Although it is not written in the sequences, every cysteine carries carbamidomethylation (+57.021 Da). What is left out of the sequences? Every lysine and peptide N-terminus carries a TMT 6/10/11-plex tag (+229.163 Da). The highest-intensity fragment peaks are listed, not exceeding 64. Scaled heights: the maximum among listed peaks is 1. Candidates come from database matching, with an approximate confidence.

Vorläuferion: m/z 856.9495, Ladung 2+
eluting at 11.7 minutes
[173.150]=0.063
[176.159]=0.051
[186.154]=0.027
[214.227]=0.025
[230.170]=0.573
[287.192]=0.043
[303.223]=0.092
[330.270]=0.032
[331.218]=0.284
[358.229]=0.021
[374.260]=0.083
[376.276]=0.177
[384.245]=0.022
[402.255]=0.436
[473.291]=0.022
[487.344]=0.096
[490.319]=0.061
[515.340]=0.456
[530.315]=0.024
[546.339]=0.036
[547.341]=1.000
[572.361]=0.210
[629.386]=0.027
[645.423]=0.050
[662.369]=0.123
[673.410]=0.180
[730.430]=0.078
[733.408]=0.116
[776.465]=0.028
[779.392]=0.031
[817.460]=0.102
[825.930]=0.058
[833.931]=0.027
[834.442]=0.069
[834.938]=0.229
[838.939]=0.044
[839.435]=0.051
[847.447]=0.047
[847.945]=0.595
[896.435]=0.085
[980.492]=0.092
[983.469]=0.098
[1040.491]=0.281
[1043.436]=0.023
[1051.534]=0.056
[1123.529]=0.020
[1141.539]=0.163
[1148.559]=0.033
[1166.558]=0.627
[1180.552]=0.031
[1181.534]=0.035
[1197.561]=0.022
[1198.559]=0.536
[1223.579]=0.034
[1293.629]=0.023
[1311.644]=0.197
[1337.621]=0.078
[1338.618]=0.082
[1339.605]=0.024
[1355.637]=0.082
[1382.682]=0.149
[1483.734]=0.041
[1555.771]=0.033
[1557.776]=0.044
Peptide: TALGTGSM[Dioxidation]ADGNK (0.90)
Modifications: dioxidation on M8 | Molecular formula: C64[13C]8H123N17[15N]2O26S | Calculated monoisotopic mass: 1711.8816 Da | Cleavages seen: 12 of 12 | From protein: Ion transport domain-containing protein (CHLRE_10g434600v5, A0A2K3DA34) | Residues: 1150-1162 | Protein's organism: Chlamydomonas reinhardtii
What each peak is: whole tag (230.170), a1 (303.223), b1 (331.218), a2 (374.260), y1 (376.276), b2-H2O (384.245), b2 (402.255), y2-NH3 (473.291), a3 (487.344), y2 (490.319), b3 (515.340), y3-NH3 (530.315), y3 (547.341), b4 (572.361), y4 (662.369), b5 (673.410), b6 (730.430), y5 (733.408), b7 (817.460), precursor-H2O 2+ (847.945), y6 (896.435), b8 (980.492), y7 (983.469), y8 (1040.491), b9 (1051.534), y9-H2O (1123.529), y9 (1141.539), b10 (1166.558), y10-H2O (1180.552), y10-NH3 (1181.534), y10 (1198.559), b11 (1223.579), y11-H2O (1293.629), y11 (1311.644), b12 (1337.621), b12 isotope (1338.618), y12 (1382.682)

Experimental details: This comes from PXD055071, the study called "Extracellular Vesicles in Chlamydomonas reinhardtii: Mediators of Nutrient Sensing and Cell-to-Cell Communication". This one is from Chlamydomonas reinhardtii. The proteins were cleaved with trypsin. The fragmentation method was HCD, and the measurements were made on Orbitrap Fusion.